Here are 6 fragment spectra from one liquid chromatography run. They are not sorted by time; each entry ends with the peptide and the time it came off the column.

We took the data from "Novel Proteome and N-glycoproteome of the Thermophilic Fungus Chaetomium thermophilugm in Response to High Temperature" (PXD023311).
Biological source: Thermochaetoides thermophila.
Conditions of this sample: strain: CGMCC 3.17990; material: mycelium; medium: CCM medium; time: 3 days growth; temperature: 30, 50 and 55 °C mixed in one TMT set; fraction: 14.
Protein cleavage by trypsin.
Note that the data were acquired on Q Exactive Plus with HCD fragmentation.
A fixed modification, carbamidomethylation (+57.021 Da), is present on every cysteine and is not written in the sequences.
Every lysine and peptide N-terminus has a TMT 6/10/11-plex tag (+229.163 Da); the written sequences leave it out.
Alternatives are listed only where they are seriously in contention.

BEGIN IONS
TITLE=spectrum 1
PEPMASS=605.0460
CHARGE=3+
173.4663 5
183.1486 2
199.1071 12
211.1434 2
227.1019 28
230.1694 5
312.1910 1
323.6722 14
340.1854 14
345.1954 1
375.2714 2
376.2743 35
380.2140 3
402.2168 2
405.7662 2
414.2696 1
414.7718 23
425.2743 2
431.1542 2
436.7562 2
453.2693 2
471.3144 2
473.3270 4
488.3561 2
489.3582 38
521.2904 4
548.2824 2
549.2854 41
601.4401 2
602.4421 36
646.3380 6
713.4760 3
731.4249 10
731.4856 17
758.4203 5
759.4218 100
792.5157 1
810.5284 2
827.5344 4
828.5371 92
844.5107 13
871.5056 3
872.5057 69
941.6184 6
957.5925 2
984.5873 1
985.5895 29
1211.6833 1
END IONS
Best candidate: DGFPLILPELLK (0.99)
What each peak is:
183.1486,int. PL-CO
199.1071,int. PE-CO
211.1434,int. PL
227.1019,int. PE
230.1694,tag ion
340.1854,int. LPE
345.1954,b1
376.2743,y1
402.2168,b2
405.7662,y5-H2O^2
414.7718,y5^2
453.2693,int. ILPE
471.3144,y6^2
489.3582,y2
521.2904,a3
549.2854,b3
602.4421,y3
646.3380,b4
713.4760,y4-H2O
731.4249,a5
731.4856,y4
759.4218,b5
810.5284,y5-H2O
828.5371,y5
844.5107,a6
872.5057,b6
941.6184,y6
957.5925,a7
985.5895,b7
1211.6833,b9
RT: 36.0 min

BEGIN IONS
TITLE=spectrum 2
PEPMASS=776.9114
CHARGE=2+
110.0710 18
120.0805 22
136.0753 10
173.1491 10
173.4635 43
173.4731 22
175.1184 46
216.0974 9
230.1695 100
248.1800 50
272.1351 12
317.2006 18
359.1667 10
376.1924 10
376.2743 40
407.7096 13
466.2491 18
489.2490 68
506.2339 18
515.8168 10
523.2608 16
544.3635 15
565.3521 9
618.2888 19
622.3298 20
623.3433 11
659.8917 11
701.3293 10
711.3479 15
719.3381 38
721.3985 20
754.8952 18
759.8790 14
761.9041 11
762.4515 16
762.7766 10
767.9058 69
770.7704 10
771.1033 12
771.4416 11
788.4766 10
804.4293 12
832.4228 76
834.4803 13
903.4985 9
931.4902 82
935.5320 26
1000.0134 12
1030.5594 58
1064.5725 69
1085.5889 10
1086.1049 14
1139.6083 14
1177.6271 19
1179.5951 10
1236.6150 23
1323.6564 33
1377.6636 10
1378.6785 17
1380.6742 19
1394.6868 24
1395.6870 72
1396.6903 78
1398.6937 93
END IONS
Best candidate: SGDETIVVFSNR (0.99)
What each peak is:
120.0805,imm F
175.1184,y1
230.1695,tag ion
272.1351,y2-NH3
317.2006,b1
359.1667,y3-NH3
376.1924,y3
489.2490,b3
506.2339,y4-NH3
523.2608,y4
618.2888,b4
622.3298,y5
701.3293,b5-H2O
719.3381,b5
721.3985,y6
767.9058,parent-H2O^2
804.4293,a6
832.4228,b6
834.4803,y7
903.4985,a7
931.4902,b7
935.5320,y8
1030.5594,b8
1064.5725,y9
1177.6271,b9
1179.5951,y10
1236.6150,y11
RT: 21.3 min

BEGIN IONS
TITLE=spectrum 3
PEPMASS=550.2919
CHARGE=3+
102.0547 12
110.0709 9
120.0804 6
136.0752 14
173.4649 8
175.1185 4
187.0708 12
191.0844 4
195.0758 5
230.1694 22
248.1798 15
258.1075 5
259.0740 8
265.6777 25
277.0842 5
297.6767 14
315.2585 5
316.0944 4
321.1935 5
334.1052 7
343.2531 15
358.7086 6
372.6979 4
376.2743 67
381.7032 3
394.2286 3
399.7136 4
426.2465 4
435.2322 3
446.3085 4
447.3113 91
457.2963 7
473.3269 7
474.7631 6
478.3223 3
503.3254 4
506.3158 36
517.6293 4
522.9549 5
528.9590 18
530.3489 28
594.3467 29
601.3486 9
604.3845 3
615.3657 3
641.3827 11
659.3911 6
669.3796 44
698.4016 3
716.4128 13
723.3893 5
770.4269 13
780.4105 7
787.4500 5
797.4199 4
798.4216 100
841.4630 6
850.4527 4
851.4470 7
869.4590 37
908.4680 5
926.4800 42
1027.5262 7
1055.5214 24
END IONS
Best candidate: LYYEAGEM(+15.99)AK (0.99)
What each peak is:
102.0547,imm E
136.0752,imm Y
187.0708,int. GE
230.1694,tag ion
258.1075,int. EAG
259.0740,int. EM(+15.99)-H2O
265.6777,y3-CH4SO^2
277.0842,int. EM(+15.99)
297.6767,y3^2
315.2585,a1
316.0944,int. GEM(+15.99)-H2O
334.1052,int. GEM(+15.99)
343.2531,b1
376.2743,y1
381.7032,y5-H2O^2
447.3113,y2
478.3223,a2
506.3158,b2
528.9590,parent-CH4SO^3
530.3489,y3-CH4SO
594.3467,y3
641.3827,a3
659.3911,y4-CH4SO
669.3796,b3
716.4128,y5-CH4SO
723.3893,y4
770.4269,a4
780.4105,y5
787.4500,y6-CH4SO
798.4216,b4
841.4630,a5
851.4470,y6
869.4590,b5
908.4680,b6-H2O
926.4800,b6
1027.5262,a7
1055.5214,b7
RT: 19.4 min

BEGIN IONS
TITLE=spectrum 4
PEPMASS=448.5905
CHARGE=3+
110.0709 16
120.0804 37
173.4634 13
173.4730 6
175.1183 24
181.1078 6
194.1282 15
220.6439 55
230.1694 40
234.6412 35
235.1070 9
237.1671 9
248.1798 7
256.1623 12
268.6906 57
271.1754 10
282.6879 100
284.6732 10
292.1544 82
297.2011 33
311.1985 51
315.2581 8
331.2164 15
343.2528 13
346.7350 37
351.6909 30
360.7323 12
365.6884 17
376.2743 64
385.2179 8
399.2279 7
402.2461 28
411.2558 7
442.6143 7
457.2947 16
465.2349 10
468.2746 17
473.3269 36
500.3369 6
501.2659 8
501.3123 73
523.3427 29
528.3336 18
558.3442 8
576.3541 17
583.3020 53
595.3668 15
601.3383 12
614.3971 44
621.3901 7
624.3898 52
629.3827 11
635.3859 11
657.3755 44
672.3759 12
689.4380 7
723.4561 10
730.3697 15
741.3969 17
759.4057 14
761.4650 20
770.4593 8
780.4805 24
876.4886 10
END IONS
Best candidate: THDFIVNLR (0.99)
What each peak is:
110.0709,imm H
120.0804,imm F
175.1183,y1
230.1694,tag ion
234.6412,b2^2
271.1754,y2-NH3
292.1544,b3^2
331.2164,b1
365.6884,b4^2
385.2179,y3-NH3
402.2461,y3
468.2746,b2
501.3123,y4
583.3020,b3
614.3971,y5
730.3697,b4
761.4650,y6
876.4886,y7
RT: 19.6 min

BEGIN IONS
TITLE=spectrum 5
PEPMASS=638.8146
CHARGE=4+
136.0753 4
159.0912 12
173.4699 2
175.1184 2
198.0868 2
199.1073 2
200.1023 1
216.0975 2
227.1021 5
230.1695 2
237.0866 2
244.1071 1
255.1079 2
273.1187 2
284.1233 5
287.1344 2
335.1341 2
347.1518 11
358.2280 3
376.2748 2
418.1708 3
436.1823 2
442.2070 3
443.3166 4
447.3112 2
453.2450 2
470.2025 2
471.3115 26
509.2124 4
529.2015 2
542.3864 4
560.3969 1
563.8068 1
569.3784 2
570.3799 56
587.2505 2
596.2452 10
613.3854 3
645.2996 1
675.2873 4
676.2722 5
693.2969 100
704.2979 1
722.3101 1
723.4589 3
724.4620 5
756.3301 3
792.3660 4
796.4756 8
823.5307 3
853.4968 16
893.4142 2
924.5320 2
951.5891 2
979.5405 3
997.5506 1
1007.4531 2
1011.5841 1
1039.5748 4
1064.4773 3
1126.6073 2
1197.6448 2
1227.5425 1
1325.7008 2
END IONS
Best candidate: AGIVPEGWSAQYGNTVPSSCSR (0.99)
What each peak is:
136.0753,imm Y
159.0912,imm W
175.1184,y1
198.0868,int. NT-H2O
199.1073,int. PE-CO
200.1023,int. AQ
216.0975,int. NT
227.1021,int. PE
230.1695,tag ion
244.1071,int. GW
255.1079,y4^2
273.1187,int. GNT
284.1233,int. PEG
287.1344,int. SAQ
335.1341,int. YGN
347.1518,y6^2
358.2280,b2
436.1823,int. YGNT
443.3166,a3
470.2025,int. PEGW
471.3115,b3
509.2124,y4
542.3864,a4
570.3799,b4
596.2452,y5
675.2873,y6-H2O
676.2722,y6-NH3
693.2969,y6
792.3660,y7
796.4756,b6
853.4968,b7
893.4142,y8
1007.4531,y9
1011.5841,a8
1039.5748,b8
1064.4773,y10
1126.6073,b9
1197.6448,b10
1227.5425,y11
1325.7008,b11
RT: 24.0 min

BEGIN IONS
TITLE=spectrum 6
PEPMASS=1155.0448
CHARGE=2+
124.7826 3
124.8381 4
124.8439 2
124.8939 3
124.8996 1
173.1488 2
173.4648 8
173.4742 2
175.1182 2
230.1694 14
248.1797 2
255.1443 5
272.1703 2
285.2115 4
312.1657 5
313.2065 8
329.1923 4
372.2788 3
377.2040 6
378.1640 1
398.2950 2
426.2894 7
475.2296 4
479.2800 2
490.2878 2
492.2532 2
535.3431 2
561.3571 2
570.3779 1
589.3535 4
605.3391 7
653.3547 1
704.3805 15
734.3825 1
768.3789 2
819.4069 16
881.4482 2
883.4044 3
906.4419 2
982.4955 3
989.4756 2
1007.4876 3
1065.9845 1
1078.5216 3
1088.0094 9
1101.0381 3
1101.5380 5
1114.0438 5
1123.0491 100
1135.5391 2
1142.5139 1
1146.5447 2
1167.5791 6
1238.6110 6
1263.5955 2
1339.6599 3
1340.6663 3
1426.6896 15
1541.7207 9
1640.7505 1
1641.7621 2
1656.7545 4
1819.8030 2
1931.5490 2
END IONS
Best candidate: M(+15.99)LYDDSTAGQTFELYGPR (0.99)
What each peak is:
175.1182,y1
230.1694,tag ion
255.1443,y2-NH3
272.1703,y2
312.1657,y3-NH3
329.1923,y3
377.2040,b1
378.1640,int. TFE
426.2894,b2-CH4SO
475.2296,y4-NH3
490.2878,b2
492.2532,y4
589.3535,b3-CH4SO
605.3391,y5
653.3547,b3
704.3805,b4-CH4SO
734.3825,y6
768.3789,b4
819.4069,b5-CH4SO
881.4482,y7
883.4044,b5
906.4419,b6-CH4SO
982.4955,y8
1007.4876,b7-CH4SO
1078.5216,b8-CH4SO
1123.0491,parent-CH4SO^2
1135.5391,b9-CH4SO
1142.5139,b8
1167.5791,y10
1238.6110,y11
1263.5955,b10-CH4SO
1339.6599,y12
1340.6663,y12+i
1426.6896,y13
1541.7207,y14
1640.7505,b13-CH4SO
1641.7621,b13-CH4SO+i
1656.7545,y15
1819.8030,y16
RT: 26.6 min